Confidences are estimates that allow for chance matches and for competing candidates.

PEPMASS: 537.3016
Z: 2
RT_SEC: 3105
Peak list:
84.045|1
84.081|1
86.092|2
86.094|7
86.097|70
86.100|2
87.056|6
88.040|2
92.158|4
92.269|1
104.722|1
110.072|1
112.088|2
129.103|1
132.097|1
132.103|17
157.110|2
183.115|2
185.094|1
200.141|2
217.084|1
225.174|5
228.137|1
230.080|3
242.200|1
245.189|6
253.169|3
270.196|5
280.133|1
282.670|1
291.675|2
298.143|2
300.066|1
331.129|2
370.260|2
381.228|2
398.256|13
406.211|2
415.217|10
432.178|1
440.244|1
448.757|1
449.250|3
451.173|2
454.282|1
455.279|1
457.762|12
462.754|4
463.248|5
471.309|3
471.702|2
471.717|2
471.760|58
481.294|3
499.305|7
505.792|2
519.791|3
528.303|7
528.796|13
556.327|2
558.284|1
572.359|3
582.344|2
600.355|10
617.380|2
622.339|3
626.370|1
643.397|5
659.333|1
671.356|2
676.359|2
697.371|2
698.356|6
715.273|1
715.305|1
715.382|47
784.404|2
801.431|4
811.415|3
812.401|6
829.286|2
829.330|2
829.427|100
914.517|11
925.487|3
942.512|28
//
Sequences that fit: {"RLQTTDNLL": "very high, 99%"}
Molecular formula: C45H80N14O16
Mass error: +0.9 ppm
Intensity explained: 84%
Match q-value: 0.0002
Taxon: Homo sapiens
Precursor neutral mass: 1072.589 Da
Matched peaks:
| m/z | ion |
|---|---|
| 84.045 | immonium Q-NH3 |
| 86.097 | immonium L/I |
| 87.056 | immonium N |
| 88.040 | immonium D |
| 112.088 | immonium R-NH3 |
| 132.103 | y1 |
| 200.141 | internal NL-CO |
| 217.084 | internal TD |
| 228.137 | internal NL |
| 230.080 | internal DN |
| 242.200 | a2 |
| 245.189 | y2 |
| 253.169 | b2-NH3 |
| 270.196 | b2 |
| 291.675 | b5-H2O^2 |
| 331.129 | internal TDN |
| 370.260 | a3 |
| 381.228 | b3-NH3 |
| 398.256 | b3 |
| 406.211 | b7-H2O^2 |
| 415.217 | b7^2 |
| 432.178 | internal TTDN |
| 462.754 | b8-H2O^2 |
| 463.248 | b8-NH3^2 |
| 471.309 | a4 |
| 471.760 | b8^2 |
| 481.294 | b4-H2O |
| 499.305 | b4 |
| 528.303 | p-H2O^2 |
| 528.796 | p-NH3^2 |
| 558.284 | y5-NH3 |
| 572.359 | a5 |
| 582.344 | b5-H2O |
| 600.355 | b5 |
| 659.333 | y6-NH3 |
| 676.359 | y6 |
| 697.371 | b6-H2O |
| 698.356 | b6-NH3 |
| 715.382 | b6 |
| 801.431 | a7 |
| 811.415 | b7-H2O |
| 812.401 | b7-NH3 |
| 829.427 | b7 |
| 914.517 | a8 |
| 925.487 | b8-NH3 |
| 942.512 | b8 |

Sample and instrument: Species sampled: Homo sapiens. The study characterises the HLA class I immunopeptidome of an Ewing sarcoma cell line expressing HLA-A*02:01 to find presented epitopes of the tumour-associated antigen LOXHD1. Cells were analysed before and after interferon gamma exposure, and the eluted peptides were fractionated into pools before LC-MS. The workflow contained no protease digestion step. The instrument was Orbitrap Fusion, and the fragmentation method was HCD.